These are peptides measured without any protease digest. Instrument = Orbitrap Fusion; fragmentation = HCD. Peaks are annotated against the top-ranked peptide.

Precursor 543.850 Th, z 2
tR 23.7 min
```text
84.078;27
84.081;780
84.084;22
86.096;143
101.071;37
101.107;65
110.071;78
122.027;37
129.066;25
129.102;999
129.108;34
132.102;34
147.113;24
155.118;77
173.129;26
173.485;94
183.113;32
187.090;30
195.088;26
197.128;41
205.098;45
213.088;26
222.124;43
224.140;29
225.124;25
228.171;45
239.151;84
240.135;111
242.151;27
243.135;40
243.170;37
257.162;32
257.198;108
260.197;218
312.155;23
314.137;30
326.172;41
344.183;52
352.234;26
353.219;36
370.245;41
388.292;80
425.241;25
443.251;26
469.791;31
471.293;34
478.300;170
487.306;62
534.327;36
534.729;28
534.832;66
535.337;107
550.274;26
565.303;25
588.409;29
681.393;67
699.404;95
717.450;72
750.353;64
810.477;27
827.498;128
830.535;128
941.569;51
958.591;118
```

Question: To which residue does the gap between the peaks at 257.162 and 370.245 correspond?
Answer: Delta = 113.083; match: leucine or isoleucine (L/I) (residue mass 113.084).

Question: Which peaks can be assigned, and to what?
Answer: y1 +L = 132.10, y2 +K = 260.20, y3 +K = 388.29, y5 +TV = 588.41, y6 +E = 717.45, y7 +I = 830.54, y8 +Q = 958.59, b2 +KQ = 257.16, b3 +I = 370.25, b6 +ETV = 699.40, b7 +K = 827.50, b8²⁺ +K = 478.30, y2-NH3 = 243.17, y8-NH3 = 941.57, b2-H2O = 239.15, b2-NH3 = 240.14, b3-H2O = 352.23, b3-NH3 = 353.22, b6-H2O = 681.39, b7-NH3 = 810.48, b8-NH3²⁺ = 469.79, a1 = 101.11, precursor-NH3²⁺ = 535.34, IET-H2O internal = 326.17, IET internal = 344.18, IETV internal = 443.25, imm(K-NH3) = 84.08, imm(L/I) = 86.10, imm(Q) = 101.07

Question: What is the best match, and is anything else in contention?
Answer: KQIETVKKL
How sure: 99%